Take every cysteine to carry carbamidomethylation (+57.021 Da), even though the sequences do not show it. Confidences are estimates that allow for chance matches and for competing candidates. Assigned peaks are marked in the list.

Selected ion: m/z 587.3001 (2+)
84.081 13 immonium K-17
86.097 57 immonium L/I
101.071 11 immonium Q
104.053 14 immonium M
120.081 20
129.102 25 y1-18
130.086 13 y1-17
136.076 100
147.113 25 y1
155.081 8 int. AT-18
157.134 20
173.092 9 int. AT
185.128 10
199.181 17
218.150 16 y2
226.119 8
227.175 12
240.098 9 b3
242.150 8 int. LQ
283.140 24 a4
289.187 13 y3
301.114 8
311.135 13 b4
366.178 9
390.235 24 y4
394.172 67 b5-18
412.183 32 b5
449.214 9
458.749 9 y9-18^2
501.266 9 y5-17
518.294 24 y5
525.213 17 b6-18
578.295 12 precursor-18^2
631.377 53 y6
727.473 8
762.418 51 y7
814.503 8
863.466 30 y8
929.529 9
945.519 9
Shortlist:
1. (pyro)-QGAATMLQTAAK 0.99
Mods: cyclisation to pyroglutamate on the N-terminus
Theoretical neutral mass: 1172.5860 Da
Error: -0.3 ppm
Cleavages seen: 9 of 11
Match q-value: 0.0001
Protein: Uncharacterized protein sll0103 (sll0103, Q55874)
Residues: 357-368
Precursor neutral mass: 1172.586 Da
Order taken from the database: Q1-A3

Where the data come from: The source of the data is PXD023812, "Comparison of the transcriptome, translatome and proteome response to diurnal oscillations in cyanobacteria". Sample origin: Synechocystis sp. PCC 6803 substr. GT-I. Experimental condition: strain: PCC 6803 substrain GT-I; material: cells; medium: BG-11; setting: turbidostat photobioreactor, artificial day-night light regime, 7% CO2. Enzyme: trypsin. Peptides were fragmented with HCD and the spectra were recorded on Q Exactive HF.